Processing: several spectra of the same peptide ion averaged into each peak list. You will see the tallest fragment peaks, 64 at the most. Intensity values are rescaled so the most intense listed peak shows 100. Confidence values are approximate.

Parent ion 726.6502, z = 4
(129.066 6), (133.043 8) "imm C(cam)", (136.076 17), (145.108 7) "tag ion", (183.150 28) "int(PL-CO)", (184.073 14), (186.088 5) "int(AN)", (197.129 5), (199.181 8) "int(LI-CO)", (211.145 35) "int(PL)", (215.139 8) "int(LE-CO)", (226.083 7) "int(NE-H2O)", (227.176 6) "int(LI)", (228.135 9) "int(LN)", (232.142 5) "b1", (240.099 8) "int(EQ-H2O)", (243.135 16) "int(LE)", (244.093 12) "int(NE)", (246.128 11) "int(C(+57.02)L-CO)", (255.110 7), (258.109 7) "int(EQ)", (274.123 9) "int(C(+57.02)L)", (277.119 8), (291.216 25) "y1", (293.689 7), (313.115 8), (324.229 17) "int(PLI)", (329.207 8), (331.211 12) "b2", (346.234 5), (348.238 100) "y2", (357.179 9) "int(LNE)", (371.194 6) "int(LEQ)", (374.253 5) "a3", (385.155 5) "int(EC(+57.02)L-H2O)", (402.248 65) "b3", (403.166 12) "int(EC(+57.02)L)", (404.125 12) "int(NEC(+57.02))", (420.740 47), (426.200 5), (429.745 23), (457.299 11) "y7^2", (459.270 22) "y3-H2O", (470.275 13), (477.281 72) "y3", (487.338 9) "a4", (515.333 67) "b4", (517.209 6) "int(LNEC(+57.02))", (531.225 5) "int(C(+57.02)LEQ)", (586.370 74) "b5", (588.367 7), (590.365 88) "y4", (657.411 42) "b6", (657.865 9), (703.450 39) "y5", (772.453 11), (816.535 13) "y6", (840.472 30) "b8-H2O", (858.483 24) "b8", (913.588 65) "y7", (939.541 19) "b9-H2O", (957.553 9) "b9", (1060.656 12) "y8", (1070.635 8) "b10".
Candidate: (+144.10)-SVAIAANSVLNEC(+57.02)LEQFPLILEGK(+144.10)
Chance of being right: 0.99
Alternatives: nothing close
Modifications: an iTRAQ 4-plex tag on the N-terminus, carbamidomethylation on C13 and an iTRAQ 4-plex tag on K24
Chemical formula: C124[13C]6H215N31[15N]2O39S
Matched intensity: 84%
Residues whose order the peaks leave open: N7-S8, N11-Q16

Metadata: The sample comes from Plasmodium falciparum. MS2 fragmentation method: HCD.